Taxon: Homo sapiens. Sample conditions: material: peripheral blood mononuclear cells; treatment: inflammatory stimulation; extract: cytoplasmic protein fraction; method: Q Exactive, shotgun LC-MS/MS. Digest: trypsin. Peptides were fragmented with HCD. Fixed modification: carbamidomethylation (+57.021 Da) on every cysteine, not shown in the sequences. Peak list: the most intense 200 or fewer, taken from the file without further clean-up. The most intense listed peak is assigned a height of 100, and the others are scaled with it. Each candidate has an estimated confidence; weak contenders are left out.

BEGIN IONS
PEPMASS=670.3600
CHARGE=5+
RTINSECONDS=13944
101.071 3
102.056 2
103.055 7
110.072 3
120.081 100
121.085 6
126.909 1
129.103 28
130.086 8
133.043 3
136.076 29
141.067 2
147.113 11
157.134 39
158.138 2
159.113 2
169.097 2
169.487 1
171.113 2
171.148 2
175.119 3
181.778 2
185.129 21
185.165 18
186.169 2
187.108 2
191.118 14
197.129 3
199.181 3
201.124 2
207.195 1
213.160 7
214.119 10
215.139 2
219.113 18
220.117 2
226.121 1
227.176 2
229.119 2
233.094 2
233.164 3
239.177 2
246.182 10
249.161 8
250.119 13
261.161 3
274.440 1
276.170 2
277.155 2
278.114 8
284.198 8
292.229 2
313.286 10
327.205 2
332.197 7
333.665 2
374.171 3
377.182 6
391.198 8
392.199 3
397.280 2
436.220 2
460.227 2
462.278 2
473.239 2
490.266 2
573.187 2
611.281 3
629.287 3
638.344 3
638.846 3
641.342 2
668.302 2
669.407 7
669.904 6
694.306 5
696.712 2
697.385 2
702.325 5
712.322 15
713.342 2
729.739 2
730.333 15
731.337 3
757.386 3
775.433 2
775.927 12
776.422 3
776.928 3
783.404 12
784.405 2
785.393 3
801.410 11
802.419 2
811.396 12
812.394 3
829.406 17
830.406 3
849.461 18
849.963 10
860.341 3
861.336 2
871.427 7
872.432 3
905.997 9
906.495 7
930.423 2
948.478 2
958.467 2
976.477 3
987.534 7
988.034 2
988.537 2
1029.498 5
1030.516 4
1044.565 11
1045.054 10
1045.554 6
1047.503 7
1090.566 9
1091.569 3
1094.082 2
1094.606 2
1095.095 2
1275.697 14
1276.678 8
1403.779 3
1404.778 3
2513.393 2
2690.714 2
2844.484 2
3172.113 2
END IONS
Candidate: ELDRDTVFALVNYIFFKGKWERPFEVK isolated at M+1 [0.90]
Elemental formula: C160H236N38O41; Matched intensity: 77%; Bond coverage: 17 of 26; Organism: Homo sapiens; Measured neutral mass: 3346.764 Da (M+1 peak)
Peak assignments:
- 102.056: a1
- 120.081: imm F
- 121.085: imm F M+1
- 129.103: y1-H2O
- 130.086: y1-NH3
- 136.076: imm Y
- 147.113: y1
- 157.134: int(AL-CO)
- 158.138: int(AL-CO) M+1
- 185.129: int(AL)
- 185.165: int(LV-CO)
- 186.169: int(LV-CO) M+1
- 191.118: int(FA-CO)
- 201.124: int(TV)
- 213.160: int(LV)
- 214.119: int(VN)
- 215.139: a2
- 219.113: int(FA)
- 220.117: int(FA) M+1
- 229.119: int(LD)
- 233.164: int(IF-CO)
- 246.182: y2
- 249.161: int(YI-CO)
- 250.119: int(NY-CO)
- 261.161: int(IF)
- 276.170: int(FK)
- 277.155: int(YI)
- 278.114: int(NY)
- 284.198: int(ALV)
- 327.205: int(LVN)
- 332.197: int(FAL)
- 374.171: int(PFE)
- 377.182: int(VNY)
- 391.198: int(NYI)
- 392.199: int(NYI) M+1
- 473.239: int(PFEV)
- 490.266: int(LVNY)
- 611.281: b5-H2O
- 629.287: b5
- 638.344: y10++
- 638.846: y10++ M+1
- 696.712: y16+++
- 712.322: b6-H2O
- 729.739: y17+++
- 730.333: b6
- 731.337: b6 M+1
- 775.433: y6
- 775.927: y12++
- 801.410: a7
- 802.419: a7 M+1
- 811.396: b7-H2O
- 812.394: b7-H2O M+1
- 829.406: b7
- 830.406: b7 M+1
- 849.461: y13++
- 849.963: y13++ M+1
- 905.997: y14++
- 906.495: y14++ M+1
- 948.478: a8
- 958.467: b8-H2O
- 976.477: b8
- 987.534: y15++
- 988.034: y15++ M+1
- 988.537: y15++ M+2
- 1029.498: b9-H2O
- 1044.565: y16++
- 1047.503: b9
- 1090.566: y8
- 1091.569: y8 M+1
- 1094.082: y17++
- 1275.697: y10
- 1403.779: y11
- 1404.778: y11 M+1